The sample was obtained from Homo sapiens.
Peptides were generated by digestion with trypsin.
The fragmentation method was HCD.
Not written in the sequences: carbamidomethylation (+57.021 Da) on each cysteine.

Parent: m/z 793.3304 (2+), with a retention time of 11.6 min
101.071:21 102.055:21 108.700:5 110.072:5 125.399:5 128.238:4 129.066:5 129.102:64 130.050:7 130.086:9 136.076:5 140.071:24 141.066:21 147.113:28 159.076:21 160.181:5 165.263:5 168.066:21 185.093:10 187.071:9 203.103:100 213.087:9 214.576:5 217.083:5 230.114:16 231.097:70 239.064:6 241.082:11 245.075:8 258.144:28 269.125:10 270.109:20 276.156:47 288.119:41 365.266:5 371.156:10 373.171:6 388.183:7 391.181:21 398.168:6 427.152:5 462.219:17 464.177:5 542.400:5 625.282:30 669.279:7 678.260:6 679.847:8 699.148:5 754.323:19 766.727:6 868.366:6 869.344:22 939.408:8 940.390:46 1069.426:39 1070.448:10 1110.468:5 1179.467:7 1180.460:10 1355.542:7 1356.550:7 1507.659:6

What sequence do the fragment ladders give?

The precursor sits at m/z 793.3304 with charge 2+, so the neutral mass is 1584.646 Da.

y series, read from the C-terminus, beginning at water plus a proton (19.018):
y1 147.113: +128.095 = K
y2 276.156: +129.043 = E
y3 391.181: +115.025 = D
y4 462.219: +71.038 = A
y5 625.282: +163.063 = Y
y6 754.323: +129.041 = a mass that would fit E
y7 869.344: +115.021 = D
y8 940.390: +71.046 = A
y9 1069.426: +129.036 = E
y(n) 1355.542: +286.116 = a gap of unknown composition
Last y -> MH+ (whole peptide): 230.11 = maybe M + V; order not shown

From the N-terminus, the b series, with one proton (1.007) as its origin:
b2 231.097: +230.090 = maybe E + T, or M + V; order not shown
b3 288.119: +57.022 = G

Across the two ladders, b 288.119 to the complement of y 1069.426: 229.12 = maybe Q + T; order not shown

These singly charged ions give only part of the sequence: <230.090>G<229.12>EAD<129.041>YADEK.

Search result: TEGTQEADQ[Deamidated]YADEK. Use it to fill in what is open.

The gap of 230.090 is TE, calculated 230.090.
The gap of 229.12 is TQ, calculated 229.106.
The gap of 129.041 is Q[Deamidated], calculated 129.043.
Calculated mass 1584.643 Da; observed 1584.646 Da.

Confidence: 0.99
Peak labels:
y1 147.113
y2 276.156
y3 391.181
y4 462.219
y5 625.282
y6 754.323
y7 869.344
y8 940.390
y9 1069.426
y12 1355.542
b2 231.097
b3 288.119
y1-H2O 129.102
y1-NH3 130.086
y2-H2O 258.144
y3-H2O 373.171
y10-H2O 1179.467
y10-NH3 1180.460
y12-H2O(2+) 669.279
b2-H2O 213.087
b3-H2O 270.109
b4-H2O 371.156
a2 203.103
GT-H2O internal 141.066
GT internal 159.076
EG internal 187.071
DQ[Deamidated]-CO internal 217.083
TQ internal 230.114
DQ[Deamidated] internal 245.075
imm. Q 101.071
imm. E 102.055
imm. Y 136.076
y12+i 1356.550